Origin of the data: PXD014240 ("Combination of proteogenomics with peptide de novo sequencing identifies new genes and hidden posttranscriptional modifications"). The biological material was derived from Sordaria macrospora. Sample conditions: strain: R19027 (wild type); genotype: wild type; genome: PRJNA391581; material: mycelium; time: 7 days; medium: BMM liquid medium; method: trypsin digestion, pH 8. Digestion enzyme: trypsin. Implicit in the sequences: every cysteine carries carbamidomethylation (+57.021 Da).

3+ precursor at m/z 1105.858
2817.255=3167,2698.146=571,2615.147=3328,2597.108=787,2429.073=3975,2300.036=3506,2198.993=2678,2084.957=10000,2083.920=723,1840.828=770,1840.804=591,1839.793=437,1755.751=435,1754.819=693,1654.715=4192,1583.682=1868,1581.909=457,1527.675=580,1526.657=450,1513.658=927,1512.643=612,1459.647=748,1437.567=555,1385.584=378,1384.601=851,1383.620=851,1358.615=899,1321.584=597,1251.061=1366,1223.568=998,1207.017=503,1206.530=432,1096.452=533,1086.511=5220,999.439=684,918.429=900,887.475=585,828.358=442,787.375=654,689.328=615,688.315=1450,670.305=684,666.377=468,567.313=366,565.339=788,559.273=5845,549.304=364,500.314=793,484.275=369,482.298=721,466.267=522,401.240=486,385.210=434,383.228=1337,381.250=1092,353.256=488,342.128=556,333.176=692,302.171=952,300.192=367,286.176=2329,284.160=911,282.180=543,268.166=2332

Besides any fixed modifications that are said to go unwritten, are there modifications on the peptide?
Modifications to report: none.

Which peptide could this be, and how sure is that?
VVSLTTTNAETNPFSVAAECHPAMVEPEDAK
Match probability: 99%
Next best: nothing close

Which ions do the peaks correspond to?
m/z 268.166: b3-H2O
m/z 282.180: int. VSL-H2O
m/z 284.160: int. SLT-H2O
m/z 286.176: b3
m/z 300.192: int. VSL
m/z 302.171: int. SLT
m/z 333.176: y3
m/z 342.128: int. PED
m/z 381.250: b4-H2O
m/z 401.240: int. VSLT
m/z 482.298: b5-H2O
m/z 500.314: b5
m/z 559.273: y5
m/z 670.305: y6-H2O
m/z 688.315: y6
m/z 787.375: y7
m/z 887.475: b9
m/z 918.429: y8
m/z 1086.511: y10
m/z 1206.530: y11-NH3
m/z 1223.568: y11
m/z 1383.620: y12
m/z 1512.643: y13
m/z 1513.658: y13 isotope
m/z 1583.682: y14
m/z 1654.715: y15
m/z 1840.828: y17
m/z 2084.957: y19
m/z 2198.993: y20
m/z 2300.036: y21
m/z 2429.073: y22
m/z 2597.108: y24-NH3
m/z 2698.146: y25-NH3

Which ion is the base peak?
The peak at m/z 2084.957 is y19: the last 19 residues (PFSVAAECHPAMVEPEDAK), charge 1+.

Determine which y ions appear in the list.
y3, y5, y6, y7, y8, y10, y11, y12, y13, y14, y15, y17, y19, y20, y21 and y22.